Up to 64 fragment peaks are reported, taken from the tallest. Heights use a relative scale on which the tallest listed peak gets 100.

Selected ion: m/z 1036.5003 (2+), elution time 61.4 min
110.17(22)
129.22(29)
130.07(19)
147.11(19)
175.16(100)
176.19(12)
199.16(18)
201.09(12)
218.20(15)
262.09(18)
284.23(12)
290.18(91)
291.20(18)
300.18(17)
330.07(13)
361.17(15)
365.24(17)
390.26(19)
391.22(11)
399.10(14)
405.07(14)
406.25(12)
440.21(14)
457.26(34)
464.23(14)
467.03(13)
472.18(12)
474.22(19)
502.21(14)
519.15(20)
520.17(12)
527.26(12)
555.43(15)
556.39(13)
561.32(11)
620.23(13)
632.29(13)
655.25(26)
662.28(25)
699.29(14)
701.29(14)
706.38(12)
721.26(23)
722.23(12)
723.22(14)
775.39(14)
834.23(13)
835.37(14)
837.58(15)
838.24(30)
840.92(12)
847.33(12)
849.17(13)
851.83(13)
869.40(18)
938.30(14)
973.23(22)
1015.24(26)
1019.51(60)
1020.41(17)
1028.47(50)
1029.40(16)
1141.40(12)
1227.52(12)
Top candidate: LLGDRYEYEVITTNDDR (confident)
Modified residues: none; Share of listed intensity explained: 36%; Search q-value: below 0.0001; Protein match: Putative major capsid protein (SPN3US_0075, G5DEG8); Location: 622-638; Taxon: Salmonella phage; Order taken from the database: L1-G3, Y6-E7, Y8-V10
Assigned peaks:
m/z 175.16: y1
m/z 290.18: y2
m/z 405.07: y3
m/z 519.15: y4
m/z 620.23: y5
m/z 721.26: y6
m/z 834.23: y7
m/z 837.58: y13^2+
m/z 284.23: b3
m/z 399.10: b4
m/z 555.43: b5
m/z 847.33: b7
m/z 502.21: y4-NH3
m/z 701.29: b6-NH3
m/z 199.16: a2
m/z 527.26: a5
m/z 1028.47: precursor-NH3^2+
m/z 722.23: y6 isotope

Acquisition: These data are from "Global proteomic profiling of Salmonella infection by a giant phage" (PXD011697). This sample is of Salmonella phage SPN3US origin. The sample: material: cells; medium: M9CA medium with glucose. Enzyme: trypsin. Data were collected on Orbitrap Fusion Lumos. The fragment scans are low resolution (about ±0.5 m/z).